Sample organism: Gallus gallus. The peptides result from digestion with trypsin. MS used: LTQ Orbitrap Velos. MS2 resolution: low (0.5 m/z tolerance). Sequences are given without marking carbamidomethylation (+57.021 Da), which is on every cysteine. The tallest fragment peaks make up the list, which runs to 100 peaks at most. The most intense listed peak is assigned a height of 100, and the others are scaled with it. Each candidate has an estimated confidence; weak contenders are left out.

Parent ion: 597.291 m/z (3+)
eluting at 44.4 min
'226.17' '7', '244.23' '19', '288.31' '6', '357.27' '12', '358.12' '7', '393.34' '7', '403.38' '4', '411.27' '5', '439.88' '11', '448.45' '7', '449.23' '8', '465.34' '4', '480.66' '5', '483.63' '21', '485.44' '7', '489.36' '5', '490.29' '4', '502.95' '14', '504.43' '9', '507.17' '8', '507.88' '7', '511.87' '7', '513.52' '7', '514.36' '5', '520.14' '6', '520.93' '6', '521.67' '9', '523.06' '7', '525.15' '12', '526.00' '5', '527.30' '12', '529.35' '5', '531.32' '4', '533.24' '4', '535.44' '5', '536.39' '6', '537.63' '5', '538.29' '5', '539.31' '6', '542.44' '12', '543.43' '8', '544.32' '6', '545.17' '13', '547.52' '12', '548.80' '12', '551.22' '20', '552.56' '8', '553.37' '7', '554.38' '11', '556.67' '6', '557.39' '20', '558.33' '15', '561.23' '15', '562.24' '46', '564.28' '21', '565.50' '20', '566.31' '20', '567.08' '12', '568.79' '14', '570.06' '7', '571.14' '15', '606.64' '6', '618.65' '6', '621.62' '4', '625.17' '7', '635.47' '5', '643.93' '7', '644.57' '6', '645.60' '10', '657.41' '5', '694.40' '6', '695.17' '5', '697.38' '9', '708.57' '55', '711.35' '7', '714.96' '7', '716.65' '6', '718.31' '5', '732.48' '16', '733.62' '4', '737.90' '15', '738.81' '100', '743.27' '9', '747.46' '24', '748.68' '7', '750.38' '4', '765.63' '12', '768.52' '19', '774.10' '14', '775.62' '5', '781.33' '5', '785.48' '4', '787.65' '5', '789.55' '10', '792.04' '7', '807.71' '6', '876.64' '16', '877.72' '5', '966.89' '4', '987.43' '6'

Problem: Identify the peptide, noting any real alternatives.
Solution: ENEKVDAQEENFLPK
Match confidence: 99%

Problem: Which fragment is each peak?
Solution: 357.27: y3 | 504.43: y4 | 747.46: y6 | 876.64: y7 | 502.95: y8^2+ | 645.60: y11^2+ | 697.38: b6-H2O | 708.57: b12-H2O^2+ | 244.23: y2 or b2 | 774.10: b13^2+ or y13^2+ | 877.72: y7 isotope

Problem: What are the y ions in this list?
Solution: y3, y4, y6, y7, y8 and y11.

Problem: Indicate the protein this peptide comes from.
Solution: Sulfatase 2 (SULF2, A0A8V0ZYN4), residues 424 to 438.

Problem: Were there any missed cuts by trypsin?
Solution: 1 altogether: after K4.

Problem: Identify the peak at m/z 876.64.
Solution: That peak, m/z 876.64, is y7: the last 7 residues (EENFLPK), charge 1+.